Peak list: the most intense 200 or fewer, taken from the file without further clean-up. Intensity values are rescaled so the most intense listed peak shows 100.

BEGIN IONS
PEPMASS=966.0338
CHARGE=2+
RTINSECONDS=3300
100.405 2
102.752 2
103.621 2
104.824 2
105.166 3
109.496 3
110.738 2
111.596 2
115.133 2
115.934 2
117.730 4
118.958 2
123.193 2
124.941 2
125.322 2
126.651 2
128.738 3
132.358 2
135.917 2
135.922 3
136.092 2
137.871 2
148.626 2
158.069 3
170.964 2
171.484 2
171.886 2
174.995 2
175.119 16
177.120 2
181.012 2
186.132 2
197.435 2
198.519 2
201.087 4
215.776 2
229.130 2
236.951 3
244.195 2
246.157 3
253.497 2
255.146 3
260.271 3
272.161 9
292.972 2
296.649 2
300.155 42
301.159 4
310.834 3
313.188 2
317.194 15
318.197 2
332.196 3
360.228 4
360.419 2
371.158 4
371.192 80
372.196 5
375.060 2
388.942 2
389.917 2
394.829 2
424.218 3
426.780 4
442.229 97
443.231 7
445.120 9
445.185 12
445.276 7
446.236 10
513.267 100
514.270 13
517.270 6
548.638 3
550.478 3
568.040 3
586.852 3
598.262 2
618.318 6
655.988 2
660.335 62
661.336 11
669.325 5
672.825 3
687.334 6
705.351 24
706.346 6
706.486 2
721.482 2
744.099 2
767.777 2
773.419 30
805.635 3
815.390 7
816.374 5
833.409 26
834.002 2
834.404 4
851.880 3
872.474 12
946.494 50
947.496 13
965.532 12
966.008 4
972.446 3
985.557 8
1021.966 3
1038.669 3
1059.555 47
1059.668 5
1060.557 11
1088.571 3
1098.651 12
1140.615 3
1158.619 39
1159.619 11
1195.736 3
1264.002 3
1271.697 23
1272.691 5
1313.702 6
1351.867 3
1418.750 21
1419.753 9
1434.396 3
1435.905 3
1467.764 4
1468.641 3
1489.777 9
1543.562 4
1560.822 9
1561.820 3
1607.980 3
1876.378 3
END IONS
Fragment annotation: 175.119 y1 +R | 246.157 y2 +A | 317.194 y3 +A | 446.236 y4 +E | 517.270 y5 +A | 618.318 y6 +T | 705.351 y7 +S | 833.409 y8 +Q | 946.494 y9 +I | 300.155 b3 +N(+0.98)AI | 371.192 b4 +A | 442.229 b5 +A | 513.267 b6 +A | 660.335 b7 +F | 773.419 b8 +L | 1098.651 b11 +VLI | 229.130 y2-NH3 | 687.334 y7-H2O | 815.390 y8-H2O | 816.374 y8-NH3 | 424.218 b5-H2O | 272.161 a3 | 201.087 int AE | 332.196 int AFL | 360.228 int FLV | 301.159 b3 isotope | 318.197 y3 isotope | 372.196 b4 isotope | 443.231 b5 isotope | 514.270 b6 isotope | 661.336 b7 isotope | 834.404 y8 isotope | 947.496 y9 isotope
Suggested sequence: N(+0.98)AIAAAFLVLIQSTAEAAR (prob. 0.99)
Molecular formula: C86H143N23O27
Explained intensity: 59%
Neutral mass: 1930.053 Da
Order not fixed by the main ion series: N1-I3, V9-L10

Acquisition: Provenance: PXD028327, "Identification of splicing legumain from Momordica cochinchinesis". In terms of species, the sample is from Momordica cochinchinensis. The sample was digested using trypsin. Data were collected with HCD fragmentation on LTQ Orbitrap Elite.